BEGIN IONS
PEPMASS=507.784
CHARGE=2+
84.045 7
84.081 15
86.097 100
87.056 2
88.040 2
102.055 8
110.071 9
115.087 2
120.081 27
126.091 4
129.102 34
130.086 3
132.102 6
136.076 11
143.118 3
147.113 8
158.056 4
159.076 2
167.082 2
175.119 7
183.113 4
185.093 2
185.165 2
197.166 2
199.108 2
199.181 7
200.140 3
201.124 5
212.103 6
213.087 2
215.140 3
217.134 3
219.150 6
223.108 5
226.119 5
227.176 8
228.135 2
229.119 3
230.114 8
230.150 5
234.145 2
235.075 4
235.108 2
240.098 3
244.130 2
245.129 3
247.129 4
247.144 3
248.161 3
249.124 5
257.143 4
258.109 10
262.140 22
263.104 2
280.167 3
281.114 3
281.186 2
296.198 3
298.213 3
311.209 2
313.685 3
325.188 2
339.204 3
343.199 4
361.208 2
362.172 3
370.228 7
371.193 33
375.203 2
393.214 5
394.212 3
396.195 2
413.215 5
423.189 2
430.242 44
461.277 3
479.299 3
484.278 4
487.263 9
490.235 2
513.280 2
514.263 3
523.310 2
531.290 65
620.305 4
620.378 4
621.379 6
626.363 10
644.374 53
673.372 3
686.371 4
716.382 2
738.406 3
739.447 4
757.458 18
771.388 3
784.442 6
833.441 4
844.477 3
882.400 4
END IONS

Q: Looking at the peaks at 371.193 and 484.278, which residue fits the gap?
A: Observed 113.085, residue mass 113.084, matched to leucine or isoleucine (L/I).

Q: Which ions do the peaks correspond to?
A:
  175.119 y_1
  531.290 y_4
  644.374 y_5
  757.458 y_6
  258.109 b_2
  371.193 b_3
  484.278 b_4
  513.280 y_4-H2O
  514.263 y_4-NH3
  257.143 y_4-H2O²⁺
  626.363 y_5-H2O
  313.685 y_5-H2O²⁺
  739.447 y_6-H2O
  370.228 y_6-H2O²⁺
  240.098 b_2-H2O
  230.114 a_2
  343.199 a_3
  199.181 internal IL-CO
  201.124 internal LD-CO
  215.140 internal TI
  227.176 internal IL
  229.119 internal LD
  84.045 Imm-Q-NH3
  86.097 Imm-L/I
  87.056 Imm-N
  88.040 Imm-D

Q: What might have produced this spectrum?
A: [Acetyl]-NTILDLQR - 0.98

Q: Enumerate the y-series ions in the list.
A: y1, y4, y5 and y6.

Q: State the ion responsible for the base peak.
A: m/z 86.097 = Imm-L/I; the immonium ion of leucine or isoleucine.

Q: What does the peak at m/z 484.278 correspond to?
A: Ion b_4 is the peak at m/z 484.278: the first 4 residues (NTIL), charge 1+.